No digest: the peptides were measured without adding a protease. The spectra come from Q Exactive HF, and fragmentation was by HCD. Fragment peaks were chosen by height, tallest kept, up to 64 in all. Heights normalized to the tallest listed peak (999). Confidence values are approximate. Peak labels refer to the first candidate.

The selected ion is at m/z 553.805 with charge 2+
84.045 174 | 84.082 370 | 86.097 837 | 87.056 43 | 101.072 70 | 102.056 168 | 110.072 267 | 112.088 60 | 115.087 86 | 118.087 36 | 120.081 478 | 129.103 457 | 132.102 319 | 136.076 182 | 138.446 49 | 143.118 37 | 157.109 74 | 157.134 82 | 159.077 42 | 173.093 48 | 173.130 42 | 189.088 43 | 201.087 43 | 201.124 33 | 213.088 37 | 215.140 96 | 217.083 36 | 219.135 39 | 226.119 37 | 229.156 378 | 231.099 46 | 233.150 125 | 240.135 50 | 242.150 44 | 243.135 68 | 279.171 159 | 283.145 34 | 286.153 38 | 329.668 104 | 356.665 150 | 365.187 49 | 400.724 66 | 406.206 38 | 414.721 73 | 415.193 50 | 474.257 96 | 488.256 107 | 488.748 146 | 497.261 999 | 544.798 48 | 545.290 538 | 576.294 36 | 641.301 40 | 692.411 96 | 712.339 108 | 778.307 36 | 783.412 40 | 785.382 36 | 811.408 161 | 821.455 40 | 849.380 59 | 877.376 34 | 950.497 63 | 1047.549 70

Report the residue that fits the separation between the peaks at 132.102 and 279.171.
A residue mass of 147.068, that of phenylalanine (F), matches the observed gap of 147.069.

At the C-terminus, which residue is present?
Leucine or isoleucine (L/I)

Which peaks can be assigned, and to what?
[(132.10, "y1 +L"), (279.17, "y2 +F"), (692.41, "y6"), (821.46, "y7 +E"), (950.50, "y8 +E"), (286.15, "b2 +RE"), (415.19, "b3 +E"), (329.67, "b5^2 +SR"), (365.19, "b6^2 +A"), (414.72, "b7^2 +V"), (488.26, "b8^2 +F"), (641.30, "b5-NH3"), (712.34, "b6-NH3"), (811.41, "b7-NH3"), (406.21, "b7-NH3^2"), (544.80, "prec-H2O^2"), (545.29, "prec-NH3^2"), (84.05, "imm E-H2O"), (86.10, "imm L/I"), (102.06, "imm E"), (112.09, "imm R-NH3"), (120.08, "imm F")]

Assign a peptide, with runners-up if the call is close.
REESRAVFL
How sure: 99%

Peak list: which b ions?
b2, b3, b5, b6, b7 and b8.